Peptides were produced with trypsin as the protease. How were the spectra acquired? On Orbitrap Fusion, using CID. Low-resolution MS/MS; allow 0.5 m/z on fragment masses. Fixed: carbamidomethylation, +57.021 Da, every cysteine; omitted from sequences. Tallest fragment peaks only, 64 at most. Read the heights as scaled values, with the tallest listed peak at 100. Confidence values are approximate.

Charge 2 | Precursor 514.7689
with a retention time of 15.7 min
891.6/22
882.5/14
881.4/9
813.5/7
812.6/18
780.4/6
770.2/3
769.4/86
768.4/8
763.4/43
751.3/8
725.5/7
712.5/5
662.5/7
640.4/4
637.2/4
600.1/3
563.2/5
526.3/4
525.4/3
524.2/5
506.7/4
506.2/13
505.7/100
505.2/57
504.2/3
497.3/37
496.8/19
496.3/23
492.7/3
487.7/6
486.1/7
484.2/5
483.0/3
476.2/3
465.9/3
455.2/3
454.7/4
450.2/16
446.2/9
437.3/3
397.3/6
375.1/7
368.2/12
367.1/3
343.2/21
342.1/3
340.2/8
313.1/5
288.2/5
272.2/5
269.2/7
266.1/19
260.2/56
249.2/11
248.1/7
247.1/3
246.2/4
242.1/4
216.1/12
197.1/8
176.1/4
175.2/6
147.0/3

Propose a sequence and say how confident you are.
HQTVSTDLK (confidence 99%)

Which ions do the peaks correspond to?
248.1,b2-H2O
249.2,b2-NH3
260.2,y2
266.1,b2
367.1,b3
446.2,y8++
476.2,y4
505.7,parent-H2O++
662.5,y6
751.3,b7-H2O
763.4,y7
769.4,b7
770.2,b7 iso1
882.5,b8
891.6,y8

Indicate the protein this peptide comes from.
HTH cro/C1-type domain-containing protein (AB1Y20_005775, A0AB34J0D0), residues 69 to 77.

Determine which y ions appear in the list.
y2, y4, y6, y7 and y8.